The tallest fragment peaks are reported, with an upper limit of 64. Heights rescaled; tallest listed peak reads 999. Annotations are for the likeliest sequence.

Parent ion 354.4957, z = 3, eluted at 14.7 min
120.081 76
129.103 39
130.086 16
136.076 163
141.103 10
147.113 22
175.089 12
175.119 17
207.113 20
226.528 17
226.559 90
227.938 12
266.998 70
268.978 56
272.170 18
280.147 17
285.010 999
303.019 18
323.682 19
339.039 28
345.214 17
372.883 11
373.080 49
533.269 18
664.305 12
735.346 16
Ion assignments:
147.113 y1
533.269 y4
664.305 y5
735.346 y6
129.103 y1-H2O
130.086 y1-NH3
136.076 Y immonium
Peptide: YYAMDRDK
Probability correct: 0.90
Alternatives: none
Precursor error: +0.5 ppm; Bonds covered: 4 of 7; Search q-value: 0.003; Residues the ladder does not order: D5-D7

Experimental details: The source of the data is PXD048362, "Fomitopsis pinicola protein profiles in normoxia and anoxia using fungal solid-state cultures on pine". The analysed material came from Fomitopsis pinicola. The digestion used trypsin. The experiment used Orbitrap Exploris 480 as its mass spectrometer.